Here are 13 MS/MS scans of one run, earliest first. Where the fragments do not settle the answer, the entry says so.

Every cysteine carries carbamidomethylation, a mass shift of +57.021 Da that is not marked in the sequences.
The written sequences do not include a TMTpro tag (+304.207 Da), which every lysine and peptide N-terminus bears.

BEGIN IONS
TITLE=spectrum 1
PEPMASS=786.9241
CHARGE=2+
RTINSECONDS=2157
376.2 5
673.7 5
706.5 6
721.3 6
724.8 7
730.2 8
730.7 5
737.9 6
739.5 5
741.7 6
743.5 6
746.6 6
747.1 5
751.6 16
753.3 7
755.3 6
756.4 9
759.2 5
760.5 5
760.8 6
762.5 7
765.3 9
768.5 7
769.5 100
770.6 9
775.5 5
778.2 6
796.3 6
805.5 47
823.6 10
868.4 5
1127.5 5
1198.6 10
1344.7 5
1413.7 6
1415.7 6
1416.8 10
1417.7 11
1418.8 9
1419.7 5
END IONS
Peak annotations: 376.2 is b1+ +A | 706.5 is b5+ | 753.3 is y9-NH3+ | 775.5 is a6+
Candidates:
1. AAGTTPNGPAGAGAR (weak, 55%)

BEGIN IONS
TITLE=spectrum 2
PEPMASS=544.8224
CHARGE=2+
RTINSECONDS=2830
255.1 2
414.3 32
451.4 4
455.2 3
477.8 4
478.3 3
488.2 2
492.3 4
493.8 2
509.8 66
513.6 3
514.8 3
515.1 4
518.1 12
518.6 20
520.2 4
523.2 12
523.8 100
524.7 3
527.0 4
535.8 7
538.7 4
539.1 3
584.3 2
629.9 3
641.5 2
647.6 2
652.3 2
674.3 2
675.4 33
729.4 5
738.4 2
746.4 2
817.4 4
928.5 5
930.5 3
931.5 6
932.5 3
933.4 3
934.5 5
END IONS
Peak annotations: 414.3 is y4+ | 675.4 is b4+ | 746.4 is b5+ +A | 817.4 is b6+ +A | 255.1 is y2-NH3+
Candidates:
1. AALDAAPR (strong, 90%)
Theoretical neutral mass: 1087.6310 Da
Error: -0.7 ppm
Cleavages seen: 3 of 7

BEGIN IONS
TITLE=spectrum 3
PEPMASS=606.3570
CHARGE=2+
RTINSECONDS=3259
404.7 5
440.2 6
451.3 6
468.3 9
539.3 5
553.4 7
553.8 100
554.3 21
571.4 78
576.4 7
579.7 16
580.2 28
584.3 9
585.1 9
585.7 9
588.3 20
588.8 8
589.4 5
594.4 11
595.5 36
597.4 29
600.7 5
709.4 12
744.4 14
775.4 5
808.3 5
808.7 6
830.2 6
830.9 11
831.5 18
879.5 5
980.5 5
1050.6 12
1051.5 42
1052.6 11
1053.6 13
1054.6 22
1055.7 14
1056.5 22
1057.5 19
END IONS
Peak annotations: 744.4 is y8+ | 468.3 is b1+ +Y | 539.3 is b2+ +A | 709.4 is b4+ +AV | 808.7 is b5+ +V | 879.5 is b6+ +A | 980.5 is b7+ +T | 584.3 is y6-H2O+ | 440.2 is a1+ | 597.4 is p-H2O++
Candidates:
1. YAAVVATGR (strong, 90%)
Theoretical neutral mass: 1210.6995 Da
Error: -0.0 ppm
Cleavages seen: 6 of 8

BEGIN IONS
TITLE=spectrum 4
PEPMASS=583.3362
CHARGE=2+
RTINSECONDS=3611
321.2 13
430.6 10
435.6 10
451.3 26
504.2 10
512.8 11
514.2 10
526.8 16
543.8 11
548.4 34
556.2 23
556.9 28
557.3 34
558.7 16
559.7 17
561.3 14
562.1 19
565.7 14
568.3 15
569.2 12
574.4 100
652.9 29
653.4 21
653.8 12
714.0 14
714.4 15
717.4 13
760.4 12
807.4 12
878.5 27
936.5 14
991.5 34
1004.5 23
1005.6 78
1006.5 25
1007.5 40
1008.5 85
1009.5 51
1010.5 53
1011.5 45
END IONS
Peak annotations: 760.4 is y6+ | 807.4 is b4+ | 878.5 is b5+ +A | 991.5 is b6+ +L | 574.4 is p-H2O++
Candidates:
1. TQWSALR (strong, 85%)
Theoretical neutral mass: 1164.6576 Da
Error: +0.2 ppm
Cleavages seen: 4 of 6

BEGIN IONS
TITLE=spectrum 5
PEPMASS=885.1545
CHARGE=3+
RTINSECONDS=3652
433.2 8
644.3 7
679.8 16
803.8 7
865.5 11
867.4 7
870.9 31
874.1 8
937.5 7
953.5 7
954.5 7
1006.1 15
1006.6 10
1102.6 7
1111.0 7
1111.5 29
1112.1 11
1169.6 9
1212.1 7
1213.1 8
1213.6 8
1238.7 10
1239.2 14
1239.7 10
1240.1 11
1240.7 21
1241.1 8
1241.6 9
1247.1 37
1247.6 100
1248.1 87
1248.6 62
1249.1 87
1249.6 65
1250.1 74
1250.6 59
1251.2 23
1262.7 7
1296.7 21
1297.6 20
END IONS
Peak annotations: 644.3 is y6+ | 953.5 is y9+ +TAH | 1296.7 is y12+ +PVF | 1111.5 is y20++ | 433.2 is b1+ +Q | 1102.6 is b7+ | 679.8 is b9++ +VR | 1006.1 is b15++ | 1169.6 is b18++ +PTE | 1240.7 is b20++ +AA | 1297.6 is y12+ M+1
Candidates:
1. QTVQNLNVRPVFTAHPTEAAR (strong, 90%)
Theoretical neutral mass: 2652.4421 Da
Error: -0.2 ppm
Cleavages seen: 7 of 20

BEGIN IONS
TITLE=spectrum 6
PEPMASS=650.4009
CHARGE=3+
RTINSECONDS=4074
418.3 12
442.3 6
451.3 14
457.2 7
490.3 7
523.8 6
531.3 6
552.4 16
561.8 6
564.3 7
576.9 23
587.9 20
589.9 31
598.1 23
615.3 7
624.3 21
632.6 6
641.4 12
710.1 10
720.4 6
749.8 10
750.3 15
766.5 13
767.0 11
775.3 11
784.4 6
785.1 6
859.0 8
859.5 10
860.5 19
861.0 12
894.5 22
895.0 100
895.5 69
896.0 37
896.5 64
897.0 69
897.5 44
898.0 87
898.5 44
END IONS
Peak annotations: 451.3 is y1+ +K | 442.3 is y2++ +K | 523.8 is y3++ +Y | 552.4 is y4++ +G | 587.9 is y5++ +A | 710.1 is y7++ +DE | 766.5 is y8++ +L | 418.3 is b1+ +L | 531.3 is b2+ +L | 775.3 is b4+ +DE | 750.3 is b8++
Candidates:
1. LLDEAGYKK (strong, 90%)
Theoretical neutral mass: 1948.1815 Da
Error: -0.3 ppm
Cleavages seen: 7 of 8

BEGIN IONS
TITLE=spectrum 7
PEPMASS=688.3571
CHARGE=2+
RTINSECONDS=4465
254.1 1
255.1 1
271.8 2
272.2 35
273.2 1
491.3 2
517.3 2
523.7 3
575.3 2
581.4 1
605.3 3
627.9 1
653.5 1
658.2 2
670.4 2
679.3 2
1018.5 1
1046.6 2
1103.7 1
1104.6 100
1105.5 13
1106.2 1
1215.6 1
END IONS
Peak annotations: 272.2 is y2+ +PR | 491.3 is b1+ +W | 605.3 is b2+ +N | 1104.6 is b6+ | 254.1 is y2-H2O+ | 679.3 is p-H2O++ | 1105.5 is b6+ M+1
Candidates:
1. WNPWTDPR (strong, 90%)
Theoretical neutral mass: 1374.7005 Da
Error: -0.6 ppm
Cleavages seen: 3 of 7

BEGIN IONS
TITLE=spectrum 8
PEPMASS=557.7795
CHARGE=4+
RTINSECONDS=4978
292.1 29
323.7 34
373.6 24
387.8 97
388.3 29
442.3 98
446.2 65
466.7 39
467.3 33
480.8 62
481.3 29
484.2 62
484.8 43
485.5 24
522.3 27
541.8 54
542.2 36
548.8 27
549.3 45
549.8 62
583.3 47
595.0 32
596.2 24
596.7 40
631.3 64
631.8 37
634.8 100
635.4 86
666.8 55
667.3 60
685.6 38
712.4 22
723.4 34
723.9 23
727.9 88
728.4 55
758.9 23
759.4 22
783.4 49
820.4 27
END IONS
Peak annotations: 446.2 is y4+ | 583.3 is y5+ +H | 292.1 is y5++ | 712.4 is y6+ +E | 783.4 is y7+ +A | 484.2 is y9++ +AL | 541.8 is y10++ +D | 634.8 is y11++ +W | 727.9 is y12++ +W | 820.4 is y14++ +GQ | 442.3 is b1+ +H | 387.8 is b4++ +FGQ | 480.8 is b5++ +W | 631.3 is b7++ +WD | 667.3 is b8++ +A | 723.4 is b9++ +L | 758.9 is b10++ +A | 685.6 is b15+++ | 323.7 is b3++ or y9+++
Candidates:
1. HFGQWWDALAEHGVDR (very strong, 99%)
Theoretical neutral mass: 2227.0884 Da
Error: +0.2 ppm
Cleavages seen: 12 of 15

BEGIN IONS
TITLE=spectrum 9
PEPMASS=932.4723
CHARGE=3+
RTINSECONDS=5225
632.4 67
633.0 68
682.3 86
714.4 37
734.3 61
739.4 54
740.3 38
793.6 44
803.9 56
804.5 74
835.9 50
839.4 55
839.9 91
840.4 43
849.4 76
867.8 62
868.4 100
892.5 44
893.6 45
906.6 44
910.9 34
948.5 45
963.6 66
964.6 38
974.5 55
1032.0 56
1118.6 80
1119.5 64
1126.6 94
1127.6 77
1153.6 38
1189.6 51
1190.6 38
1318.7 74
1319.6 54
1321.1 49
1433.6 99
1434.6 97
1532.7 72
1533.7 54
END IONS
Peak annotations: 734.3 is y6+ | 849.4 is y7+ +D | 948.5 is y8+ +V | 1118.6 is y10+ +GL | 1189.6 is y11+ +A | 1318.7 is y12+ +E | 1433.6 is y13+ +D | 1532.7 is y14+ +V | 835.9 is y15++ +H | 793.6 is b4+ | 892.5 is b5+ +V | 963.6 is b6+ +A | 1126.6 is b7+ +Y | 632.4 is b8++ +H | 803.9 is b11++ +VDE | 839.9 is b12++ +A | 868.4 is b13++ +G | 1032.0 is b16++ +LVD | 739.4 is b10++ or y20+++ | 964.6 is b6+ M+1 | 1119.5 is y10+ M+1 | 1127.6 is b7+ M+1 | 1190.6 is y11+ M+1 | 1319.6 is y12+ M+1 | 1434.6 is y13+ M+1 | 1533.7 is y14+ M+1
Candidates:
1. QFNVVAYHVDEAGLVDMAEVER (very strong, 99%)
Theoretical neutral mass: 2794.3921 Da
Error: +1.1 ppm
Cleavages seen: 13 of 21

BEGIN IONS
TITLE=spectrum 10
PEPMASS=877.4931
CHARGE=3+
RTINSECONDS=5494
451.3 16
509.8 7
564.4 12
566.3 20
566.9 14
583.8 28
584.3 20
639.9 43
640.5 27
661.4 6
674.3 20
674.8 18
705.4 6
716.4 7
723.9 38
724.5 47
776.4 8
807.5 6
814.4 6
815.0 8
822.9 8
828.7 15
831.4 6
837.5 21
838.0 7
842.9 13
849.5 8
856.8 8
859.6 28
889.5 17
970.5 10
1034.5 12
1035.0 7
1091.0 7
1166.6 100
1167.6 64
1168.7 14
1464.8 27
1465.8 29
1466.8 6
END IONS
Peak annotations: 451.3 is y1+ +K | 564.4 is y2+ +I | 807.5 is y4+ +NE | 970.5 is y5+ +Y | 1166.6 is y7+ +PV | 583.8 is y7++ | 814.4 is y11++ | 705.4 is b4+ | 776.4 is b5+ +A | 889.5 is b6+ +L | 566.3 is b8++ +NQ | 639.9 is b9++ +F | 1464.8 is b11+ +SV | 1034.5 is b16++ | 674.3 is b10-H2O++ | 723.9 is b11-H2O++ | 1167.6 is y7+ M+1 | 1465.8 is b11+ M+1
Candidates:
1. VSDVALNQFSVPVYNEIK (very strong, 99%)
Theoretical neutral mass: 2629.4612 Da
Error: -1.4 ppm
Cleavages seen: 11 of 17

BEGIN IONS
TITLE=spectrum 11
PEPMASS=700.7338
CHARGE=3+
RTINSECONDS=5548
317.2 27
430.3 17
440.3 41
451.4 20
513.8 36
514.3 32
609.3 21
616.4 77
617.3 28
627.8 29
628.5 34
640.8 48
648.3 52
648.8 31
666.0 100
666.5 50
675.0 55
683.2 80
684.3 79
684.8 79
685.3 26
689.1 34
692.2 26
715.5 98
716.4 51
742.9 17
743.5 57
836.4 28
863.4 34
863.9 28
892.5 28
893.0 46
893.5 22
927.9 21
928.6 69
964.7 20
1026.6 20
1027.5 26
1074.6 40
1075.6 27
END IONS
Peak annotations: 317.2 is y3+ +AAR | 430.3 is y4+ +I | 1026.6 is y10+ | 513.8 is y10++ | 1074.6 is b7+ | 836.4 is b13++ | 893.0 is b14++ +I | 927.9 is b15++ +A | 627.8 is b9-H2O++ | 616.4 is b3+ or y6+ | 715.5 is y7+ or b4+ | 742.9 is y14++ or b11++ | 1075.6 is b7+ M+1
Candidates:
1. VLVVEDDPTIVDAIAAR (strong, 90%)
Theoretical neutral mass: 2099.1799 Da
Error: -0.1 ppm
Cleavages seen: 4 of 16

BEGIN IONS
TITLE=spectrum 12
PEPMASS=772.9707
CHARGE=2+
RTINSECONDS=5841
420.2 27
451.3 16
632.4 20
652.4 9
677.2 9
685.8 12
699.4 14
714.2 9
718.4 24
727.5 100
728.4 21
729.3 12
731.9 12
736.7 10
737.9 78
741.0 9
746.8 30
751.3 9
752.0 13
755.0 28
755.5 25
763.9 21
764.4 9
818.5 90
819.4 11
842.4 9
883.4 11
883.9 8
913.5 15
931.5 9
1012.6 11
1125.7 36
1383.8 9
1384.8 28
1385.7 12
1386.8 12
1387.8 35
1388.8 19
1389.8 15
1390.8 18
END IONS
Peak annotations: 727.5 is y7+ | 842.4 is y8+ +D | 913.5 is y9+ +A | 1012.6 is y10+ +V | 1125.7 is y11+ +L | 420.2 is b1+ +D | 632.4 is b3+ +LV | 818.5 is b5+ +AD | 931.5 is b6+ +L | 763.9 is p-H2O++ | 728.4 is y7+ M+1 | 819.4 is b5+ M+1
Candidates:
1. DLVADLGIGLVR (very strong, 99%)
Theoretical neutral mass: 1543.9258 Da
Error: +0.7 ppm
Cleavages seen: 6 of 11

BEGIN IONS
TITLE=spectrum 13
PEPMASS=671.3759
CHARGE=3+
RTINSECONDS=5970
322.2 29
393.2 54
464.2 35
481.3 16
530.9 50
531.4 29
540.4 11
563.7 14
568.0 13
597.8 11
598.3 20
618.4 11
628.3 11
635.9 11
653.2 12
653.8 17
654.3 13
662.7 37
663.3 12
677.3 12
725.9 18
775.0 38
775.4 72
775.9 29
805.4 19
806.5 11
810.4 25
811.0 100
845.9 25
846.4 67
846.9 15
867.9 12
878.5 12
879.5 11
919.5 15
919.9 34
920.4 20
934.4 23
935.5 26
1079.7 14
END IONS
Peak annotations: 322.2 is y2+ +FR | 393.2 is y3+ +A | 464.2 is y4+ +A | 677.3 is y6+ +NV | 805.4 is y7+ +Q | 934.4 is y8+ +E | 568.0 is y10++ +TV | 618.4 is b3+ +ALE | 878.5 is b5+ +LF | 725.9 is b10++ | 775.4 is b11++ +V | 846.4 is b13++ +AA | 919.9 is b14++ +F | 530.9 is b7-H2O++ | 806.5 is y7+ M+1
Candidates:
1. ALELFTVEQNVAAFR (very strong, 99%)
Theoretical neutral mass: 2011.1063 Da
Error: -0.2 ppm
Cleavages seen: 10 of 14

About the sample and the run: Biological source: Streptomyces formicae. Sample details: material: whole-cell biomass; medium: SFM agar; time: 5 days growth. The digestion used trypsin. Mass spectrometer: Orbitrap Eclipse. Fragmentation method: CID. Low-resolution MS/MS; allow 0.5 m/z on fragment masses.